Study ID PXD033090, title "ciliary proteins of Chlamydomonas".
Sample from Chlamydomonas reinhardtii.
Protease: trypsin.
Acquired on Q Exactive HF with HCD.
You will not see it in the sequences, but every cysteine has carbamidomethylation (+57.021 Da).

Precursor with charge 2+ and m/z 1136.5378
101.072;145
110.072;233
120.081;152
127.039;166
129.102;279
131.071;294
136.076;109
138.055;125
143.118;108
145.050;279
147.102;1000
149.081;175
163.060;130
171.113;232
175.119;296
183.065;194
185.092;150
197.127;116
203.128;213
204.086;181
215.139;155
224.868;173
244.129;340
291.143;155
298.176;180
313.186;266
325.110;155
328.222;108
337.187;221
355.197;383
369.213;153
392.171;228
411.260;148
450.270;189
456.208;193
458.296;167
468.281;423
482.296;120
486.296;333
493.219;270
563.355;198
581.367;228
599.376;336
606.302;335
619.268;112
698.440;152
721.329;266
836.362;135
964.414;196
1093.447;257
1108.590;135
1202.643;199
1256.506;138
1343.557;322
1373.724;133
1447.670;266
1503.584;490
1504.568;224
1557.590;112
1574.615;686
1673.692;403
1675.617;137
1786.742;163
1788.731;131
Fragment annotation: [(101.07, "Imm-Q"), (136.08, "Imm-Y"), (143.12, "a2+"), (171.11, "b2+"), (175.12, "y1+"), (197.13, "int(TL-H2O)"), (215.14, "int(TL)"), (328.22, "int(TLL)"), (355.20, "b4-H2O+"), (392.17, "y3+"), (458.30, "a5+"), (468.28, "b5-H2O+"), (486.30, "b5+"), (493.22, "y4+"), (581.37, "b6-H2O+"), (599.38, "b6+"), (606.30, "y5+"), (698.44, "b7+"), (721.33, "y6+"), (836.36, "y7+"), (964.41, "y8+"), (1093.45, "y9+"), (1256.51, "y10+"), (1343.56, "y11+"), (1503.58, "y12+"), (1557.59, "y13-NH3+"), (1574.62, "y13+"), (1673.69, "y14+")]
Leading candidate: AVTTLLVACSYEQDDLTGCR - firm
Calculated mass: 2271.0511 Da
Precursor mass error: +4.4 ppm
Share of listed intensity explained: 49%
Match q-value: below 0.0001
Protein: Uncharacterized protein (CHLRE_07g342200v5, A8ITN7)
Protein's organism: Chlamydomonas reinhardtii
Stretches of unproven order: A1-V2, T3-L5, G18-C19